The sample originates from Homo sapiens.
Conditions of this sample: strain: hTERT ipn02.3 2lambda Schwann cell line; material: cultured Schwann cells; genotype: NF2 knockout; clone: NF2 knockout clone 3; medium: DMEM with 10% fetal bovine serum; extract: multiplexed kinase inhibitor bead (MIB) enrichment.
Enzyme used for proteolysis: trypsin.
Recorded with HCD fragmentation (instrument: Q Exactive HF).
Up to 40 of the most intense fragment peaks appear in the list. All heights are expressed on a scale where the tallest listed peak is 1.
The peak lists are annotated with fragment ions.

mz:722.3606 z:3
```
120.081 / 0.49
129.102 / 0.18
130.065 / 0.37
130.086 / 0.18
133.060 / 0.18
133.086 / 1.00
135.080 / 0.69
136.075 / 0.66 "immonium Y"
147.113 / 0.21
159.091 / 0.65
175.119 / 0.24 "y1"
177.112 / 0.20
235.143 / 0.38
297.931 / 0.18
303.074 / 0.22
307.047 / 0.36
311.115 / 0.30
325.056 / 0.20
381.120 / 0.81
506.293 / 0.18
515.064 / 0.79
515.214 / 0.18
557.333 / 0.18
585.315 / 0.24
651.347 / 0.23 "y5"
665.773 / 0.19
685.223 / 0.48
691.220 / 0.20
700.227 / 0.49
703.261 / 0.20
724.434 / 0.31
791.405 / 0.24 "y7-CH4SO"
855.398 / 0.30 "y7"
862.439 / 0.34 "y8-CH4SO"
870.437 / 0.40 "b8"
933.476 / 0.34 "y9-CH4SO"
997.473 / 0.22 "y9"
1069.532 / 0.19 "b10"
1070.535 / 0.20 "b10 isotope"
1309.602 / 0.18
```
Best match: LPNLVDM[+15.9949]AAQVAAGM[+15.9949]AYIER (probable)
Chemical formula: C93H153N25O30S2; Precursor error: -2.6 ppm; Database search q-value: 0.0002; Protein match: Tyrosine-protein kinase Fyn (FYN, P06241); Residues: 364-383; Organism: Homo sapiens; Neutral mass: 2164.060 Da; Order not fixed by the main ion series: L1-A8, A9-Q10, G14-M15, A16-E19